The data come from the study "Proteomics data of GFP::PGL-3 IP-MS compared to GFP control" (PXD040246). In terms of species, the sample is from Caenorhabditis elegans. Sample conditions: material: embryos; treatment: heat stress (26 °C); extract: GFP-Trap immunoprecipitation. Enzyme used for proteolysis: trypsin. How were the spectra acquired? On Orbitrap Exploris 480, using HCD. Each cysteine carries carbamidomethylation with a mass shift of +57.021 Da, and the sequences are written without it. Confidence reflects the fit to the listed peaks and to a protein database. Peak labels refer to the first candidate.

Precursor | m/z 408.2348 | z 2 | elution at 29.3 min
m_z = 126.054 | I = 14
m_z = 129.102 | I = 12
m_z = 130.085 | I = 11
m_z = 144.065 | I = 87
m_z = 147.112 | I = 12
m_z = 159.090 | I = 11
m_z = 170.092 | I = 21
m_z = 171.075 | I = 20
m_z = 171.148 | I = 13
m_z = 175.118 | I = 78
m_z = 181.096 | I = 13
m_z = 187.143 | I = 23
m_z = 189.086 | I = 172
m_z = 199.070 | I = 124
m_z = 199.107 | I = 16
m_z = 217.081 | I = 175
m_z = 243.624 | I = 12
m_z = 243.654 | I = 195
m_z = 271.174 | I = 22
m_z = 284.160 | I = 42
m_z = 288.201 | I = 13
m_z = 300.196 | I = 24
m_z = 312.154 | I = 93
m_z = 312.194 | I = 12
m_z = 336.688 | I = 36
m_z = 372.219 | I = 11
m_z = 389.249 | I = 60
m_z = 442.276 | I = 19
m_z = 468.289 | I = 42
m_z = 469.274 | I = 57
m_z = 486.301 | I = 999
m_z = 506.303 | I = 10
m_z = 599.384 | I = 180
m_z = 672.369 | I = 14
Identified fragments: 175.12 y1, 181.10 PT-18 internal, 189.09 a2, 199.07 b2-18, 199.11 PT internal, 217.08 b2, 243.65 y4^2, 271.17 y2-17, 288.20 y2, 300.20 y5^2, 312.15 b3-18, 372.22 y3-17, 389.25 y3, 468.29 y4-18, 469.27 y4-17, 486.30 y4, 599.38 y5
Peptide matches:
#1 DTLPTLR (near certain)
Monoisotopic mass: 814.4549 Da
Precursor mass error: +0.2 ppm
Explained intensity: 86%
Backbone bonds with an ion: 5 of 6
Precursor neutral mass: 814.455 Da
Order taken from the database: D1-T2